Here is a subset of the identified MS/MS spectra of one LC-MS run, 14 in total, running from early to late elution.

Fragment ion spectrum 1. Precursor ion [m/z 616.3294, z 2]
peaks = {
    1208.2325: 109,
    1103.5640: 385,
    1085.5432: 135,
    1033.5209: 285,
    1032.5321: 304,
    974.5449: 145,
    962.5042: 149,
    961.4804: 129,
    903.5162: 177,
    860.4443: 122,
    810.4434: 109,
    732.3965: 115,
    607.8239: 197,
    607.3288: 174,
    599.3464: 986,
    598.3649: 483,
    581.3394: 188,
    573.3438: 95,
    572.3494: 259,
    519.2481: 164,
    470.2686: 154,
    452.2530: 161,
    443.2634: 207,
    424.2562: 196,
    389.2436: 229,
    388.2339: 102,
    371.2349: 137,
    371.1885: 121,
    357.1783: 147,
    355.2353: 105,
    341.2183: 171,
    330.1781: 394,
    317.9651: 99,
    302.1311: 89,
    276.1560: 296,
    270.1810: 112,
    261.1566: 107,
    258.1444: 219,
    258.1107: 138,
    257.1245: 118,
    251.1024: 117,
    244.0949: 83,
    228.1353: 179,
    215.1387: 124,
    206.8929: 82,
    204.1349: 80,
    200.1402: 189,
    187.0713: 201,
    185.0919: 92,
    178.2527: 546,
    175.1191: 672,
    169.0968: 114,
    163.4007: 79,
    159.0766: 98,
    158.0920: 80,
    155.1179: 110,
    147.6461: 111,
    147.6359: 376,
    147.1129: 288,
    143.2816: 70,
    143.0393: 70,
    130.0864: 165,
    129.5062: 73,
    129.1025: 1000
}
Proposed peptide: KAATELVNEEK
How sure: 99%
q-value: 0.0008
Protein: Dissimilatory sulfite reductase B (Moth_1599, Q2RI34)
Fragment ions: 129.1025: y1-H2O+, 130.0864: y1-NH3+, 147.1129: y1+, 200.1402: b2+, 258.1444: y2-H2O+, 276.1560: y2+, 519.2481: y4+, 607.3288: precursor-H2O++, 607.8239: precursor-NH3++, 810.4434: b8-NH3+, 860.4443: y7+, 961.4804: y8+, 1032.5321: y9+, 1085.5432: b10+, 1103.5640: y10+

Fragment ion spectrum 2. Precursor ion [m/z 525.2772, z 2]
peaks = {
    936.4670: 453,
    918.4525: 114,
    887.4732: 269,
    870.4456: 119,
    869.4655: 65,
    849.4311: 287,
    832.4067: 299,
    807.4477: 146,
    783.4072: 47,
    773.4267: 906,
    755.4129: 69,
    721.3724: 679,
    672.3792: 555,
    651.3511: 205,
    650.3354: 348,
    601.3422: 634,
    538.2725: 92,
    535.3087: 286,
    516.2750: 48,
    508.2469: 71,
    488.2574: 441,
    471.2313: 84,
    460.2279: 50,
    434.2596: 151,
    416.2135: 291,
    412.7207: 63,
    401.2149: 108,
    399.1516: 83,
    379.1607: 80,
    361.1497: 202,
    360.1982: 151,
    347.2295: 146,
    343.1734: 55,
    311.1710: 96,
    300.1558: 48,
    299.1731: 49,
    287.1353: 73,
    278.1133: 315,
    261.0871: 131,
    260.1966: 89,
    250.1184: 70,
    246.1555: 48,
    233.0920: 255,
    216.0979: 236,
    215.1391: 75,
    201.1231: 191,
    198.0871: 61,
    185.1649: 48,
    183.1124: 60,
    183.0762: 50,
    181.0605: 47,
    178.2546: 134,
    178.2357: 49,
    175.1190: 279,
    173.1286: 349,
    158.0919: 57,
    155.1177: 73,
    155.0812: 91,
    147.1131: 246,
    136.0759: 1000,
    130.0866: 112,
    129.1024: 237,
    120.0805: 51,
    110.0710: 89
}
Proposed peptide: LSQADTSSLK
How sure: 99%
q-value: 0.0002
Fragment ions: 129.1024: y1-H2O+, 130.0866: y1-NH3+, 147.1131: y1+, 173.1286: a2+, 183.1124: b2-H2O+, 201.1231: b2+, 260.1966: y2+, 287.1353: SQA internal, 311.1710: b3-H2O+, 347.2295: y3+, 416.2135: y8-H2O++, 434.2596: y4+, 516.2750: precursor-H2O++, 535.3087: y5+, 650.3354: y6+, 721.3724: y7+, 832.4067: y8-NH3+, 849.4311: y8+, 918.4525: y9-H2O+, 936.4670: y9+
Looks chimeric with: YNTALQNAR (2+), giving 175.1190: y1+, 246.1555: y2+, 278.1133: b2+, 360.1982: y3+, 379.1607: b3+, 488.2574: y4+, 601.3422: y5+, 672.3792: y6+, 773.4267: y7+, 887.4732: y8+

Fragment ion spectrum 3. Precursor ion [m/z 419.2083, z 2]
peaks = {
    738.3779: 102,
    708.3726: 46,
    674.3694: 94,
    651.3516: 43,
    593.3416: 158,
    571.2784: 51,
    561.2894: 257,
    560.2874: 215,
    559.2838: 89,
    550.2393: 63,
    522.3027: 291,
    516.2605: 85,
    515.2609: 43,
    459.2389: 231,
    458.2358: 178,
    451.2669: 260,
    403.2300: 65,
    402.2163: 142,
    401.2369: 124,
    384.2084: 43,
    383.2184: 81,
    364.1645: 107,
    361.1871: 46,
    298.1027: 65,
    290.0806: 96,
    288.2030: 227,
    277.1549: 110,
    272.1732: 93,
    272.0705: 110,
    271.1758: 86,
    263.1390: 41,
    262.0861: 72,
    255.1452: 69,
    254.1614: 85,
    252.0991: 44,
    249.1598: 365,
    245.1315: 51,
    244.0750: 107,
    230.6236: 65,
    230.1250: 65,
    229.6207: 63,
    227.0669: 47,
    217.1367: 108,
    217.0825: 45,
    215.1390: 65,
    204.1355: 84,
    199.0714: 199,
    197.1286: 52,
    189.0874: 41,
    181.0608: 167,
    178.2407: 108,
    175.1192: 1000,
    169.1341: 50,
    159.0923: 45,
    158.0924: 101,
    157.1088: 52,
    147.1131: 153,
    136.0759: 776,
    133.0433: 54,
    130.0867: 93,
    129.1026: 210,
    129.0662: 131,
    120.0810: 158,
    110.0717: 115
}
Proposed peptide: EDAAYIR
How sure: 99%
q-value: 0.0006
Fragment ions: 136.0759: immonium Y, 157.1088: y1-H2O+, 158.0924: y1-NH3+, 175.1192: y1+, 217.0825: a2+, 227.0669: b2-H2O+, 271.1758: y2-NH3+, 288.2030: y2+, 298.1027: b3-H2O+, 451.2669: y3+, 522.3027: y4+, 593.3416: y5+, 708.3726: y6+

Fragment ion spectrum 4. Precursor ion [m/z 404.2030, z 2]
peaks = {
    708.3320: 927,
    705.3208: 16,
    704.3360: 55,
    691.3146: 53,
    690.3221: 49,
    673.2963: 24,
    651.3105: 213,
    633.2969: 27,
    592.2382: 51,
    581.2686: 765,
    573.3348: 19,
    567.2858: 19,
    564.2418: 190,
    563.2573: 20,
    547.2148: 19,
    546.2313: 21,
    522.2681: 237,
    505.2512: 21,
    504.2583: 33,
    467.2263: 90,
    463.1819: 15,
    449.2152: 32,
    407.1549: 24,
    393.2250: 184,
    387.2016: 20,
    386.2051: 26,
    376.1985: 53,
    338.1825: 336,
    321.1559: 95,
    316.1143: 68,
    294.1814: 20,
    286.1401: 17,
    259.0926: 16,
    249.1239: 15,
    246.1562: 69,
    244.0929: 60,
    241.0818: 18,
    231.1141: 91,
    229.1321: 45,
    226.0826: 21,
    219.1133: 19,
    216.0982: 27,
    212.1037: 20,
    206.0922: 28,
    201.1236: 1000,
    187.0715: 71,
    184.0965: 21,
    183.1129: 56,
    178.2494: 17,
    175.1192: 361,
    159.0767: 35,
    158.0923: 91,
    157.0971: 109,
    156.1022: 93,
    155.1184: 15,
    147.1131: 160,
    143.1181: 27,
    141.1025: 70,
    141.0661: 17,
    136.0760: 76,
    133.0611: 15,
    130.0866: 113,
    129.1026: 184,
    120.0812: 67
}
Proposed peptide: VGEEFAR
How sure: 99%
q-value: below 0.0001
Fragment ions: 120.0812: immonium F, 129.1026: a2+, 157.0971: b2+, 158.0923: y1-NH3+, 159.0767: GE-CO internal, 175.1192: y1+, 187.0715: GE internal, 219.1133: FA internal, 229.1321: y2-NH3+, 241.0818: EE-H2O internal, 246.1562: y2+, 259.0926: EE internal, 286.1401: b3+, 316.1143: GEE internal, 376.1985: y3-NH3+, 393.2250: y3+, 463.1819: GEEF internal, 504.2583: y4-H2O+, 522.2681: y4+, 651.3105: y5+, 690.3221: y6-H2O+, 708.3320: y6+

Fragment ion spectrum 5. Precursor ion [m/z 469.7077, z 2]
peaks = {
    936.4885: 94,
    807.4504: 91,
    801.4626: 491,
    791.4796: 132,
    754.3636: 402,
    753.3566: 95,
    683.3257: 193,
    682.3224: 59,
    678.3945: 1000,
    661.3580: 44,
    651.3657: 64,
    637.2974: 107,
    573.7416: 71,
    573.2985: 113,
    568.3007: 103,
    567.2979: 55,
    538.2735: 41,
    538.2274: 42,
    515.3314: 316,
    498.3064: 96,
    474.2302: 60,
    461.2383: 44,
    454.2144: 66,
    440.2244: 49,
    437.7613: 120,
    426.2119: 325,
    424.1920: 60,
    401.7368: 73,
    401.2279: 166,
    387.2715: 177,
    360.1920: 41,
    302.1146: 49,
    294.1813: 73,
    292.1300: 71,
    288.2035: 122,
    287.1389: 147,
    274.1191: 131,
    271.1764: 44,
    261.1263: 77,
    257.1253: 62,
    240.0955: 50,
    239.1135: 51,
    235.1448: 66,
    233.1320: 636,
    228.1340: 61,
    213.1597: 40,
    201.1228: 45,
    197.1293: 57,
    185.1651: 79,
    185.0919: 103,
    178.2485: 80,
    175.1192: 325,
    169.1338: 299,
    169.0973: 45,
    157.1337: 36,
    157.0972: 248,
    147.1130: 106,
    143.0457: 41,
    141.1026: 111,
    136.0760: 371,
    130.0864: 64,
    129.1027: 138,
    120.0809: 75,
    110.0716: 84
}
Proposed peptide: DWVDM[+15.9949]TR
How sure: 90%
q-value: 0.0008
Fragment ions: 175.1192: y1+, 274.1191: a2+, 302.1146: b2+, 474.2302: y4-CH4SO+, 538.2274: y4+, 573.2985: y5-CH4SO+, 637.2974: y5+
Looks chimeric with: SPADLC[+57.0215]FK (2+), giving 147.1130: y1+, 185.0919: b2+, 294.1813: y2+, 454.2144: y3+, 567.2979: y4+, 682.3224: y5+, 753.3566: y6+

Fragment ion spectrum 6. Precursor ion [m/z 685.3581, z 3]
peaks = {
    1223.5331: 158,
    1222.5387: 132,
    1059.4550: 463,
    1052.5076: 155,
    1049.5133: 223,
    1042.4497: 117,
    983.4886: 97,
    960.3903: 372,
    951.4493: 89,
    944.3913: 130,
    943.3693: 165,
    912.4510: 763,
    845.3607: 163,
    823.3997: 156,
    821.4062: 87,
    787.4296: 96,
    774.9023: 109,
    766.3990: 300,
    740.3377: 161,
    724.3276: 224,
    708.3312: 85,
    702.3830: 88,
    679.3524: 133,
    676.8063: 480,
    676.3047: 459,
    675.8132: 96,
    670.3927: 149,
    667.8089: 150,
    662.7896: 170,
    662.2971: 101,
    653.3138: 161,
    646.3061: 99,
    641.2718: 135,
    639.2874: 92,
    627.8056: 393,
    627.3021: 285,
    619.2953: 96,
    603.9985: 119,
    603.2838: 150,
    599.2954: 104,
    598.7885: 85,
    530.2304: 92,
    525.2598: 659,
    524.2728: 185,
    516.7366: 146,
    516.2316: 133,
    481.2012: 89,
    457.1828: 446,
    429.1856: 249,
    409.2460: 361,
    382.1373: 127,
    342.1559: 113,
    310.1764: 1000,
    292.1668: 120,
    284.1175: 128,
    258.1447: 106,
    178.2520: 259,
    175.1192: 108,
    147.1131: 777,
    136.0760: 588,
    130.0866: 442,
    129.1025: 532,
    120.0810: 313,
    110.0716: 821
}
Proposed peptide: EDHVNILIHGHSPVMVEK
How sure: 90%
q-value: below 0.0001
Fragment ions: 110.0716: immonium H, 129.1025: y1-H2O+, 130.0866: y1-NH3+, 147.1131: y1+, 258.1447: y2-H2O+, 382.1373: b3+, 481.2012: b4+, 603.9985: y16+++, 679.3524: precursor-H2O+++, 702.3830: y6+, 708.3312: b6+, 766.3990: b14-NH3++, 774.9023: b14++, 787.4296: y14++, 821.4062: b7+, 983.4886: y9+
Looks chimeric with: IGM[+15.9949]TQVFDETGR (2+), giving 175.1192: y1+, 724.3276: y6+, 823.3997: y7+, 951.4493: y8+, 1052.5076: y9+

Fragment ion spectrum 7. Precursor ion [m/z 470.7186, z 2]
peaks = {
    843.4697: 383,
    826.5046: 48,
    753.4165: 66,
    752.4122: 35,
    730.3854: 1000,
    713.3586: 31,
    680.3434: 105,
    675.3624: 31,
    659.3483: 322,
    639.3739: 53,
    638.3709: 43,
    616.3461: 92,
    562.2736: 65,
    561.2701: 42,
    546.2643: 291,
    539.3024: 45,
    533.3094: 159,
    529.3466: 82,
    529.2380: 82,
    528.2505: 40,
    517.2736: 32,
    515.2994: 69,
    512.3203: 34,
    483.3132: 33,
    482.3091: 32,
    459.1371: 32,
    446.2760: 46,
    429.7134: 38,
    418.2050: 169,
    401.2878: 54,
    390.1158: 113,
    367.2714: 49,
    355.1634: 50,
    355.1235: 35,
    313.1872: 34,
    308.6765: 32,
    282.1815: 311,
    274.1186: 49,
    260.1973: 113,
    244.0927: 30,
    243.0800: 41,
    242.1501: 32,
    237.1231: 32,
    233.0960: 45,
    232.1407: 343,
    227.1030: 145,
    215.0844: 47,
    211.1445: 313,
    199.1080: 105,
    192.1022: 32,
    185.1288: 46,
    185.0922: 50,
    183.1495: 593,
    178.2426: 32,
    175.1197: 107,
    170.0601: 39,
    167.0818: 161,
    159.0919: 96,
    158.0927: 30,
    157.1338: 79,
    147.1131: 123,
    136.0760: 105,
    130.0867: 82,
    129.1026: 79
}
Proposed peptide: EMM[+15.9949]SWLK
How sure: 90%
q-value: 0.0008
Fragment ions: 129.1026: y1-H2O+, 130.0867: y1-NH3+, 147.1131: y1+, 159.0919: immonium W, 233.0960: a2+, 243.0800: b2-H2O+, 260.1973: y2+, 390.1158: b3-H2O+, 446.2760: y3+, 515.2994: y4-H2O+, 533.3094: y4+, 616.3461: y5-CH4SO+, 680.3434: y5+

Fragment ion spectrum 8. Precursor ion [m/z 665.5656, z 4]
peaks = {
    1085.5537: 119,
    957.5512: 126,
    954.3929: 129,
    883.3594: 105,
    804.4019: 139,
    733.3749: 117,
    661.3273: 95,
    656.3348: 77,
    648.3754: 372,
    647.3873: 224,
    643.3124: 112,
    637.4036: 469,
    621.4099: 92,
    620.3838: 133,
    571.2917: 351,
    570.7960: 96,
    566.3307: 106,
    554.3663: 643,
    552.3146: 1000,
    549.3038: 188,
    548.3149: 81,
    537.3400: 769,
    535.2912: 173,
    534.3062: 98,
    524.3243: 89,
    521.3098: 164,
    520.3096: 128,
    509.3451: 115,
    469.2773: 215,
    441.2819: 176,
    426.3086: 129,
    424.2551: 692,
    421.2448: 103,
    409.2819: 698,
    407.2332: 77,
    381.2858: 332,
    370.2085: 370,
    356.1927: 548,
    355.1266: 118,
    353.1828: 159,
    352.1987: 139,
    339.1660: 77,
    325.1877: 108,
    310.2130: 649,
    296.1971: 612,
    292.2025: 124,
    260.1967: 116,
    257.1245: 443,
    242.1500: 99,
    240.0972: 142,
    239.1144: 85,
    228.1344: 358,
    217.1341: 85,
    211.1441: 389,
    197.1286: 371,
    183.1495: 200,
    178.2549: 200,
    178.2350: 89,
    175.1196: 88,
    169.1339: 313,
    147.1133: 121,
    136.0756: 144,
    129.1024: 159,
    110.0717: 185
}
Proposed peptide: [-17.0265]-QGADVYHEAVEGVHVSGHASQEELK
How sure: 90%
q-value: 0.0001
Fragment ions: 110.0717: immonium H, 129.1024: y1-H2O+, 136.0756: immonium Y, 147.1133: y1+, 240.0972: b3+, 260.1967: y2+, 355.1266: b4+, 661.3273: y12++, 733.3749: y6+, 804.4019: y7+, 883.3594: b8+, 954.3929: b9+

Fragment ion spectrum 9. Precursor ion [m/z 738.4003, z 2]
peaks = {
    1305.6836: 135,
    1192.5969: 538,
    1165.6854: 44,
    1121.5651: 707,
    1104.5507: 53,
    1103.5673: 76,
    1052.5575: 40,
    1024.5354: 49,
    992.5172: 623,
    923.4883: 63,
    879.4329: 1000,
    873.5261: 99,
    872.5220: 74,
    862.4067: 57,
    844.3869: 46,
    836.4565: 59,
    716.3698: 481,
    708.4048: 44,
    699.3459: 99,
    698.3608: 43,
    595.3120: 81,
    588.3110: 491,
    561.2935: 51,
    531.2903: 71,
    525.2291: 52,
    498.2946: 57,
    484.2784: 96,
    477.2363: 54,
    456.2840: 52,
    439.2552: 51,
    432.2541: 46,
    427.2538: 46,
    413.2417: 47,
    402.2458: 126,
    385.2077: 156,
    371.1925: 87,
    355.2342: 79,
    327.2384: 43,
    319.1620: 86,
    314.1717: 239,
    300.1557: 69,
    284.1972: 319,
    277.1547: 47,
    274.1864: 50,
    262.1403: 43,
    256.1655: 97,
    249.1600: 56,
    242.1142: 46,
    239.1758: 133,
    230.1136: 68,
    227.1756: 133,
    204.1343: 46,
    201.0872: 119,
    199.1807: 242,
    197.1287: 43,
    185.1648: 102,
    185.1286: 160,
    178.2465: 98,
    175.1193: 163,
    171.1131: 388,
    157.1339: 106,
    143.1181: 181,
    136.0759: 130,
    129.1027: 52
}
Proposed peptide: VALAELYQGEQVR
How sure: 99%
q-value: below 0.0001
Protein: Flp pilus assembly CpaB (Moth_0334, Q2RLM1)
Fragment ions: 136.0759: immonium Y, 143.1181: a2+, 157.1339: AL-CO internal, 171.1131: b2+, 175.1193: y1+, 185.1286: AL internal, 201.0872: AE internal, 249.1600: LY-CO internal, 256.1655: ALA internal, 274.1864: y2+, 277.1547: LY internal, 284.1972: b3+, 314.1717: LAE internal, 327.2384: a4+, 355.2342: b4+, 385.2077: ALAE internal, 402.2458: y3+, 427.2538: LAEL internal, 456.2840: a5+, 477.2363: AELY internal, 484.2784: b5+, 531.2903: y4+, 588.3110: y5+, 698.3608: y6-H2O+, 699.3459: y6-NH3+, 716.3698: y6+, 862.4067: y7-NH3+, 879.4329: y7+, 992.5172: y8+, 1121.5651: y9+, 1192.5969: y10+, 1305.6836: y11+

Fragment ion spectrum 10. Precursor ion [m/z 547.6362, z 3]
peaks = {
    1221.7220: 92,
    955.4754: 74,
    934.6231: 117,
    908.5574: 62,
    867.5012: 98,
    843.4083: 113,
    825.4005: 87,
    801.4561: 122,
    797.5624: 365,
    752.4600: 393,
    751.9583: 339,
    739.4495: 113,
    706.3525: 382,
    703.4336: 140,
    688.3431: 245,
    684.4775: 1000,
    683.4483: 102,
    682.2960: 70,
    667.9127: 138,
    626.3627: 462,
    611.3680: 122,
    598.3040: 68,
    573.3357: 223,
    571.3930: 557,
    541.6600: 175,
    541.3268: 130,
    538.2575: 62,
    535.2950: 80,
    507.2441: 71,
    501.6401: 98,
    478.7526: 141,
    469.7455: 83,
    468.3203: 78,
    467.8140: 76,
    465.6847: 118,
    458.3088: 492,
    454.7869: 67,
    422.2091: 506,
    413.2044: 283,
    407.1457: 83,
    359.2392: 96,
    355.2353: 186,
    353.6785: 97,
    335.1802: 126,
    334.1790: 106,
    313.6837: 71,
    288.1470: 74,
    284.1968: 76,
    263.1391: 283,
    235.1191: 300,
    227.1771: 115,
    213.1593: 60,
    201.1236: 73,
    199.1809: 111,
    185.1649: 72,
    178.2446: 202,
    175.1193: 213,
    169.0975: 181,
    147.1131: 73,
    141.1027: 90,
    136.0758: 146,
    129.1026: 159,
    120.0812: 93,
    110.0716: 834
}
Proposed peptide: GKPLDETVDLDVLAR
How sure: 90%
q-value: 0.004
Fragment ions: 169.0975: b2-NH3+, 175.1193: y1+, 359.2392: y3+, 458.3088: y4+, 573.3357: y5+, 955.4754: b9+
Looks chimeric with: HPAIGTEHILLGILR (3+), giving 235.1191: b2+, 571.3930: y5+, 684.4775: y6+, 706.3525: b7+, 797.5624: y7+, 843.4083: b8+, 934.6231: y8+

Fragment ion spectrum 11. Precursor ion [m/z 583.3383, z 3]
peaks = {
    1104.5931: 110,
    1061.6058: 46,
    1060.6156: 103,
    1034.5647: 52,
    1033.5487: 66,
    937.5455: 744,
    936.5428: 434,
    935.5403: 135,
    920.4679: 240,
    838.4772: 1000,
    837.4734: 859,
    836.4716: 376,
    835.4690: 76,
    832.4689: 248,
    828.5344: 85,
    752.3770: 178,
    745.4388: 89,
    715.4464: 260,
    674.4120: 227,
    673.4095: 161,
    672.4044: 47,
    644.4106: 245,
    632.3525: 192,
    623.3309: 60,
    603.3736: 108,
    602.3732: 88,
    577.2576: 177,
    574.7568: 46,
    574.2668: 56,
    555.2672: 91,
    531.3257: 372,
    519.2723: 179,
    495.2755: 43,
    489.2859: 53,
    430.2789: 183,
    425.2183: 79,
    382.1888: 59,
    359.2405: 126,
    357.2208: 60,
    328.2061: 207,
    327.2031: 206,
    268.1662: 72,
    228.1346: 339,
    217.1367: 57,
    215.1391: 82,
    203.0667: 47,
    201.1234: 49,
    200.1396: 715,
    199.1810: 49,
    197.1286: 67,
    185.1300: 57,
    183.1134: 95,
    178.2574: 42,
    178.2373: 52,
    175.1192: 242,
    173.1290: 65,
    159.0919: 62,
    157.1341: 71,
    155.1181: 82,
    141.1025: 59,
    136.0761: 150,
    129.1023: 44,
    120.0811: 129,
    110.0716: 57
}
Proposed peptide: IMHLQEPALALTALAR
How sure: 90%
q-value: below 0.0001
Fragment ions: 110.0716: immonium H, 175.1192: y1+, 217.1367: a2+, 359.2405: y3+, 382.1888: b3+, 425.2183: b7++, 430.2789: y4+, 495.2755: b4+, 531.3257: y5+, 623.3309: b5+, 644.4106: y6+, 715.4464: y7+, 752.3770: b6+, 828.5344: y8+, 920.4679: b8+, 1033.5487: b9+, 1104.5931: b10+

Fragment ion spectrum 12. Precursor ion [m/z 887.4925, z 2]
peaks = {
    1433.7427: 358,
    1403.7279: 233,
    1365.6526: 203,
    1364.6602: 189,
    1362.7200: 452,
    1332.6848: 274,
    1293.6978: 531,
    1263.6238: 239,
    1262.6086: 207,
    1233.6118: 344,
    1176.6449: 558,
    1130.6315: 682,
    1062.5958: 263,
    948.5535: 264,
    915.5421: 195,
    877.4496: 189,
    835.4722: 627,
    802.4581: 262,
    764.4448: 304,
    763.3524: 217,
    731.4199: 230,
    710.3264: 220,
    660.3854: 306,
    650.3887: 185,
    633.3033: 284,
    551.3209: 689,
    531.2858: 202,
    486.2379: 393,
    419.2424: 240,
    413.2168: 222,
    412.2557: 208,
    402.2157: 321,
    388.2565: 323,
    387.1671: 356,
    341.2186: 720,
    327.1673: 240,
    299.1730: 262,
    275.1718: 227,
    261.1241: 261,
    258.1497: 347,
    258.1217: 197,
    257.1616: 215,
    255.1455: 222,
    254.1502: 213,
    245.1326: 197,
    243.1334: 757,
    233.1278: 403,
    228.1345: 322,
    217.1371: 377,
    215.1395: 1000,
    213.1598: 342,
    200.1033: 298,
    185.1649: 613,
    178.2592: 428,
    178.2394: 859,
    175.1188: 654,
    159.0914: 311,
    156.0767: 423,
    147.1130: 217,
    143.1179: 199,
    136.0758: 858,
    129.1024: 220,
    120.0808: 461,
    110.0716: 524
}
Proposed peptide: IVQAWNNLANVYLQK
How sure: 90%
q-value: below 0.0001
Fragment ions: 129.1024: y1-H2O+, 136.0758: immonium Y, 147.1130: y1+, 159.0914: immonium W, 185.1649: a2+, 213.1598: b2+, 257.1616: y2-H2O+, 275.1718: y2+, 299.1730: VQA internal, 341.2186: b3+, 388.2565: y3+, 412.2557: b4+, 413.2168: NNLA internal, 551.3209: y4+, 650.3887: y5+, 835.4722: y7+, 948.5535: y8+, 1062.5958: y9+, 1176.6449: y10+, 1362.7200: y11+
Looks chimeric with: GYPYYGGTLAAPIFQR (2+), giving 175.1188: y1+, 660.3854: y5+, 731.4199: y6+, 802.4581: y7+, 915.5421: y8+, 1130.6315: y11+, 1293.6978: y12+

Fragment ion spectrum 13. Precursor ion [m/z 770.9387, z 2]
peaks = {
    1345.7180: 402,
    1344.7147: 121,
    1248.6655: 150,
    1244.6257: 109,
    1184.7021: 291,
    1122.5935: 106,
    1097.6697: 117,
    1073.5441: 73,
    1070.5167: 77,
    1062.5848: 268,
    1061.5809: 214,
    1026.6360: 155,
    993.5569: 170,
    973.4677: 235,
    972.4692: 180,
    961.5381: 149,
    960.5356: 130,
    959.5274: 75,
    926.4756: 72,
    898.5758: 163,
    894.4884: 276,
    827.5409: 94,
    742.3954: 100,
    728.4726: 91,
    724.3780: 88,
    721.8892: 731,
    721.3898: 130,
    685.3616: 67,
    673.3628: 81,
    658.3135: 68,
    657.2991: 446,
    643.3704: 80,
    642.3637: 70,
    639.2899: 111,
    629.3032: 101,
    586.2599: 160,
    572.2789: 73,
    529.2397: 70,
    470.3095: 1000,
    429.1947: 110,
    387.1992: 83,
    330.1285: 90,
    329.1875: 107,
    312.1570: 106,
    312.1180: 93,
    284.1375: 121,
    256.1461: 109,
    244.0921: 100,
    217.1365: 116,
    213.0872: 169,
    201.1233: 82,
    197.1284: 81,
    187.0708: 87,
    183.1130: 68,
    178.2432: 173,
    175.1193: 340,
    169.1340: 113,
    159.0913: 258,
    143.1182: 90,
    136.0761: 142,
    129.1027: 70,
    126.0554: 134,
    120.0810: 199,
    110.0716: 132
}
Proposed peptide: GEGISAQAVVLLLDR
How sure: 90%
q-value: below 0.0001
Protein: 2-C-methyl-D-erythritol 2,4-cyclodiphosphate synthase (ispF, Q2RFM1)
Fragment ions: 175.1193: y1+, 187.0708: b2+, 244.0921: b3+, 728.4726: y6+, 827.5409: y7+, 898.5758: y8+, 1026.6360: y9+, 1097.6697: y10+, 1184.7021: y11+

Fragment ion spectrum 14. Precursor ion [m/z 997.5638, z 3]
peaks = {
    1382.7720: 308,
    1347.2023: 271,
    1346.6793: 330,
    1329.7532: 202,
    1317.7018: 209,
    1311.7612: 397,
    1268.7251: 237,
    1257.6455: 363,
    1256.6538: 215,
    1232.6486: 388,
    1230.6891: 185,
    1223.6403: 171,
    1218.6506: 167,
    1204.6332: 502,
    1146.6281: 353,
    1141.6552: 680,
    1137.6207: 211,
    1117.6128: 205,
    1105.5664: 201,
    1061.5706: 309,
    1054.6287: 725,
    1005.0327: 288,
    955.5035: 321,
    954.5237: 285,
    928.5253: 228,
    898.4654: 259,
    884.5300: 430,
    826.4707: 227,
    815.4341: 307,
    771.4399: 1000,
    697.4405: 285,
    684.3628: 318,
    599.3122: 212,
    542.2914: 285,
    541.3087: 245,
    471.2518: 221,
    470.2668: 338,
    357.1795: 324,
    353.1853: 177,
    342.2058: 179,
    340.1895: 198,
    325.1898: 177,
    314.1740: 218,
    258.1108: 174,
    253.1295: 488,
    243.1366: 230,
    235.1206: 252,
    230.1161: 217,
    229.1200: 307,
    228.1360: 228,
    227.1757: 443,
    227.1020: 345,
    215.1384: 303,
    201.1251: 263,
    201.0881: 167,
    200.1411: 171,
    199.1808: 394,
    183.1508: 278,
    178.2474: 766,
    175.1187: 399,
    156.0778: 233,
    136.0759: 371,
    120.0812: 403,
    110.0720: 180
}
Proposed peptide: EVLEAPIVNTAMVGALAGLSGLLPVEAVTR
How sure: 90%
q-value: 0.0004
Fragment ions: 175.1187: y1+, 201.1251: a2+, 228.1360: VGA internal, 229.1200: b2+, 314.1740: LEA internal, 342.2058: b3+, 471.2518: b4+, 542.2914: b5+, 771.4399: y7+, 884.5300: y8+, 954.5237: y20-NH3++, 1054.6287: y10+, 1061.5706: y22-H2O++, 1137.6207: b11+, 1141.6552: y11+, 1311.7612: y13+

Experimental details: The sample comes from Moorella thermoacetica ATCC 39073. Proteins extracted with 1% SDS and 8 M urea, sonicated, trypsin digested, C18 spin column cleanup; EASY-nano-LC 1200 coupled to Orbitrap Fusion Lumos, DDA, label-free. Enzyme used for proteolysis: trypsin. Instrument and fragmentation method: Orbitrap Fusion Lumos, HCD.